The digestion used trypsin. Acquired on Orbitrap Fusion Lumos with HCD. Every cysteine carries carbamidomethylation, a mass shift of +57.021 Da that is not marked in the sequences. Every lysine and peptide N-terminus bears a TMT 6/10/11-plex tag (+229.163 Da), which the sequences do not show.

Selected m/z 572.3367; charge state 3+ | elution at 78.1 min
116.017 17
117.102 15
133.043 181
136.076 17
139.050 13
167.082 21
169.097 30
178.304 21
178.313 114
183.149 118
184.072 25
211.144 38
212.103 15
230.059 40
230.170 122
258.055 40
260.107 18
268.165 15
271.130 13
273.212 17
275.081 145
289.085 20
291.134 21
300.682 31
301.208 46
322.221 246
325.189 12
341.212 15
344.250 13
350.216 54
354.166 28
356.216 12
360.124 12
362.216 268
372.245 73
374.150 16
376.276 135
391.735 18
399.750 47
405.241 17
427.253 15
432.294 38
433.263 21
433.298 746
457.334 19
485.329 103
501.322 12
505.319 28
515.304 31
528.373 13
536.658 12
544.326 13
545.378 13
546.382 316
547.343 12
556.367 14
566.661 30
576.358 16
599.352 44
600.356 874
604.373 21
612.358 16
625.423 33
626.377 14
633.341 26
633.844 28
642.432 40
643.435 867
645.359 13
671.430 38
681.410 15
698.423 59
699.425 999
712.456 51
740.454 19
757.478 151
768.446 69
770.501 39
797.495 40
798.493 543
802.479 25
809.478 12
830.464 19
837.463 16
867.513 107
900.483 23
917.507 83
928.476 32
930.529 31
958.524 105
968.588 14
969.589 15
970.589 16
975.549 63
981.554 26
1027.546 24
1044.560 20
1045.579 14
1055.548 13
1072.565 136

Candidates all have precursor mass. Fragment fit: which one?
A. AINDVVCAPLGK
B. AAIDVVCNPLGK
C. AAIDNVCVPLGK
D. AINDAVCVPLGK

Option B, AAIDVVCNPLGK. Compare the matched b and y ions: 7 for A, 15 for B, 10 for C and 7 for D.

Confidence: very high
Fragment matches: 133.043 imm. C(cam), 183.149 internal-PL-CO, 211.144 internal-PL, 212.103 internal-NP, 230.170 cleaved tag, 260.107 internal-VC, 268.165 internal-PLG, 273.212 a1, 275.081 internal-CN, 301.208 b1, 322.221 y4++, 325.189 internal-NPL, 344.250 a2, 372.245 b2, 374.150 internal-VCN, 376.276 y1, 427.253 internal-IDVV, 433.298 y2, 457.334 a3, 485.329 b3, 528.373 y3-H2O, 546.382 y3, 566.661 parent-NH3+++, 600.356 b4, 625.423 y4-H2O, 643.435 y4, 671.430 a5, 681.410 b5-H2O, 699.425 b5, 740.454 y5-NH3, 757.478 y5, 770.501 a6, 798.493 b6, 900.483 y6-NH3, 917.507 y6, 930.529 a7, 958.524 b7, 1055.548 b8-NH3, 1072.565 b8